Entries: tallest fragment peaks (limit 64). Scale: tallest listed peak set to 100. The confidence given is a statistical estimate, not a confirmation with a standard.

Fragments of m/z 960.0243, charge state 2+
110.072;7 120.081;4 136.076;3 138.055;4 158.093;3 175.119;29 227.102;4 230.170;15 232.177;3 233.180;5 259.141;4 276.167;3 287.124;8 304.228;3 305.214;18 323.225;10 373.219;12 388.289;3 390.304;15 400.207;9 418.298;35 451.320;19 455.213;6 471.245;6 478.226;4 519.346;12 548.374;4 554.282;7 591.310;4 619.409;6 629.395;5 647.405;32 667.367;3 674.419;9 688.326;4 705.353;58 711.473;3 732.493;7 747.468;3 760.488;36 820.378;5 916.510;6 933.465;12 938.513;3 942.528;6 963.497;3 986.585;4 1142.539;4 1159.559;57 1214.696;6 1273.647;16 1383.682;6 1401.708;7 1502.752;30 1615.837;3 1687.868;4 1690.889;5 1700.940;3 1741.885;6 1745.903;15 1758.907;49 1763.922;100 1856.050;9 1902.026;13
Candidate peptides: {"(+304.21)-LTQLPELDNISSER": 0.99}
Chemical formula: C76[13C]7H140N20[15N]2O29 | Monoisotopic mass: 1918.0332 Da | Matched intensity: 47% | Protein match: Protein transport protein Sec24B isoform X1 (SEC24B, A0A9F2RAX1) | Residues: 1107-1120 | Organism: Python bivittatus | Measured neutral mass: 1918.034 Da | Order not fixed by the main ion series: P5-E6, S11-E13
Fragment matches: y1 at 175.119, y4 at 478.226, y5 at 591.310, y6 at 705.353, y7 at 820.378, y8 at 933.465, y10 at 1159.559, b1 at 418.298, b2 at 519.346, b3 at 647.405, b4 at 760.488, b6 at 986.585, b8 at 1214.696, y1-17 at 158.093, y6-17 at 688.326, y10-17 at 1142.539, y12-17 at 1383.682, b3-18 at 629.395, a1 at 390.304, a3 at 619.409, a4 at 732.493, int(PE) at 227.102, int(PELD) at 455.213, whole tag at 305.214

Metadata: The origin of the sample is Python bivittatus. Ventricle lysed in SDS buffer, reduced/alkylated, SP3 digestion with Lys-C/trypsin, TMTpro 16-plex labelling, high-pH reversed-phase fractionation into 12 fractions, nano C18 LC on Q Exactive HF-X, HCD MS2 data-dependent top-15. Digestion enzyme: trypsin. Recorded on Q Exactive HF-X. The software merged each recognised isotope cluster into one peak at charge 1.